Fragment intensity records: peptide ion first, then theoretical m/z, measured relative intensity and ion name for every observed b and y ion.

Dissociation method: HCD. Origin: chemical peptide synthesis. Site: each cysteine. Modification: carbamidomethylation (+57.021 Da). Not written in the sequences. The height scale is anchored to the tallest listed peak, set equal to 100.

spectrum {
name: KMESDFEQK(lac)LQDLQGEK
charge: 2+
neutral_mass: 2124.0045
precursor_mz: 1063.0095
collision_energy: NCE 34
147.113/66 <y1>, 276.155/17 <y2>, 333.177/100 <y3>, 389.185/36 <b3>, 461.235/45 <y4>, 574.320/83 <y5>, 591.244/26 <b5>, 689.346/60 <y6>
738.313/21 <b6>, 817.405/36 <y7>, 930.489/85 <y8>, 995.414/32 <b8>, 1130.605/37 <y9>, 1195.530/42 <b9>, 1258.664/28 <y10>, 1308.614/30 <b10>
1534.775/22 <y12>
}

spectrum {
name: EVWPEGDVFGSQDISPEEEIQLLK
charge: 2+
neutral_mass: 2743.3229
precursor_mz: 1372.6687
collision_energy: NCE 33
147.113/32 <y1>, 229.118/20 <b2>, 260.197/37 <y2>, 373.281/18 <y3>, 415.198/15 <b3>, 501.340/55 <y4>, 614.424/44 <y5>, 743.466/30 <y6>
813.341/26 <b7>, 872.509/26 <y7>, 912.410/17 <b8>, 1098.604/79 <y9>, 1185.636/100 <y10>, 1258.613/11 <y22++>, 1298.720/32 <y11>, 1413.747/19 <y12>
1685.859/31 <y15>, 1832.928/12 <y16>
}

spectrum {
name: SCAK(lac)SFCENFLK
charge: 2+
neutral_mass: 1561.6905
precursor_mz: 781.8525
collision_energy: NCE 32
147.113/100 <y1>, 260.197/29 <y2>, 405.694/3 <y6++>, 407.265/20 <y3>, 519.223/26 <b4>, 521.308/58 <y4>, 522.745/4 <y8++>, 650.351/36 <y5>
810.381/21 <y6>, 1156.440/5 <b9>, 1475.666/5 <y11>
}

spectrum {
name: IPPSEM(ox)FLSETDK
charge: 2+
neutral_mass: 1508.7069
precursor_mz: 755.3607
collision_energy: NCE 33
147.113/8 <y1>, 211.144/13 <b2>, 262.140/6 <y2>, 308.197/1 <b3>, 363.187/8 <y3>, 492.230/2 <y4>, 493.729/1 <y8++>, 579.262/10 <y5>
601.766/1 <y10++>, 650.292/20 <y11++>, 671.307/1 <b6>, 692.346/5 <y6>, 698.819/100 <y12++>, 818.375/4 <b7>, 839.415/6 <y7>, 986.450/4 <y8>
1018.491/1 <b9>, 1115.493/3 <y9>, 1147.534/1 <b10>, 1202.525/6 <y10>, 1248.582/2 <b11>, 1299.577/37 <y11>, 1396.630/2 <y12>
}

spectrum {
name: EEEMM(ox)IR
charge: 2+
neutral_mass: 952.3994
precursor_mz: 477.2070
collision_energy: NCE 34
175.119/100 <y1>, 259.092/13 <b2>, 283.643/8 <y4++>, 288.203/80 <y2>, 348.164/1 <y5++>, 388.135/2 <b3>, 412.686/1 <y6++>, 435.238/85 <y3>
566.279/71 <y4>, 695.321/69 <y5>, 824.364/7 <y6>
}

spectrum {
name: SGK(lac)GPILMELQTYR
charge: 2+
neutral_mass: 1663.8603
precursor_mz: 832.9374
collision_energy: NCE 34
145.061/4 <b2>, 175.119/20 <y1>, 338.182/8 <y2>, 345.177/67 <b3>, 402.198/11 <b4>, 439.230/14 <y3>, 499.251/3 <b5>, 567.289/14 <y4>
612.335/4 <b6>, 632.342/3 <y10++>, 680.373/24 <y5>, 725.419/2 <b7>, 809.415/35 <y6>, 940.456/79 <y7>, 1053.540/88 <y8>, 1098.586/1 <b10>
1166.624/12 <y9>, 1263.677/63 <y10>, 1320.698/100 <y11>
}

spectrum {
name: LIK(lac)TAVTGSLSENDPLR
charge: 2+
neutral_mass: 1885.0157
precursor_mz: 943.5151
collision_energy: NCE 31
175.119/6 <y1>, 227.175/1 <b2>, 288.203/1 <y2>, 385.256/15 <y3>, 427.292/8 <b3>, 472.277/1 <b9++>, 528.339/1 <b4>, 599.376/1 <b5>
614.326/3 <y5>, 743.368/1 <y6>, 830.400/5 <y7>, 856.514/1 <b8>, 943.484/100 <y8>, 1030.516/4 <y9>, 1056.630/1 <b10>, 1087.538/8 <y10>
1188.585/8 <y11>, 1287.654/4 <y12>, 1358.691/3 <y13>, 1459.739/4 <y14>, 1501.774/1 <b14>, 1659.855/1 <y15>
}

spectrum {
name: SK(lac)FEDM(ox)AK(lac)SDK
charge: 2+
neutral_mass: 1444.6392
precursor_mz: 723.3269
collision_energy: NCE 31
147.113/100 <y1>, 262.140/9 <y2>, 288.155/48 <b2>, 349.172/13 <y3>, 435.224/10 <b3>, 549.288/22 <y4>, 579.753/3 <y9++>, 620.325/6 <y5>
650.274/1 <b10++>, 679.811/2 <y10++>, 767.360/8 <y6>, 882.387/5 <y7>, 1011.430/10 <y8>, 1158.498/19 <y9>
}